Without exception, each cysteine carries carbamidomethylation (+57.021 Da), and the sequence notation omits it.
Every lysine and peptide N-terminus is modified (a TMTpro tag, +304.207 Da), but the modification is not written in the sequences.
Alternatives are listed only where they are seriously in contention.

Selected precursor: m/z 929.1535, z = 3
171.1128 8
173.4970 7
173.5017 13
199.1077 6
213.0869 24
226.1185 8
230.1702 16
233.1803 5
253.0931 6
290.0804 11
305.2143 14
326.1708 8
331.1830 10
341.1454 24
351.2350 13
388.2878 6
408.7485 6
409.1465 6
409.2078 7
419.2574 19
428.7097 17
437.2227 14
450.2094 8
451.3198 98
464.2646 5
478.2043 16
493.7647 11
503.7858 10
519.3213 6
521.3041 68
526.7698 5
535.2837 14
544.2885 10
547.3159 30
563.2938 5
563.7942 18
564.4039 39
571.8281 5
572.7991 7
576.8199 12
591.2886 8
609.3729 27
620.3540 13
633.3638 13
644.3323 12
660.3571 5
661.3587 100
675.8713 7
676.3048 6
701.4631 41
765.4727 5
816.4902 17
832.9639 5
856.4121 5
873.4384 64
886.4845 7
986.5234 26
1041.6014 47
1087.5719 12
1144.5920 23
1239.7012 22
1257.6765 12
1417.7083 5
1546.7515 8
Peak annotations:
171.1128 int. GL
199.1077 int. PT
213.0869 int. PD
226.1185 int. PQ
253.0931 int. DH
290.0804 int. CE
305.2143 whole tag
326.1708 int. PDL
341.1454 int. PQD
351.2350 y3++
408.7485 y4++
419.2574 b1+
451.3198 y1+
464.2646 y5-NH3++
478.2043 int. PQDH
519.3213 a2+
521.3041 y6++
547.3159 b2+
564.4039 y2+
571.8281 y7++
591.2886 int. PQDHI
620.3540 y8++
633.3638 a3+
644.3323 b3-NH3+
661.3587 b3+
675.8713 y9-H2O++
676.3048 int. PTPQDH
701.4631 y3+
816.4902 y4+
856.4121 b5-NH3+
873.4384 b5+
986.5234 b6+
1041.6014 y6+
1087.5719 b7+
1144.5920 b8+
1239.7012 y8+
1257.6765 b9+
1417.7083 b10+
1546.7515 b11+
Call: NQNPDLTGLCEPTPQDHIK - 0.99
Calculated monoisotopic mass: 2784.4362 Da; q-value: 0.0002

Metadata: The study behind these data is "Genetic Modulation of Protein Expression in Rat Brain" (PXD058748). Sample organism: Rattus norvegicus. Recorded for this sample: material: whole brain. Enzyme: trypsin. Instrument used: Orbitrap Fusion. Fragmentation used: HCD.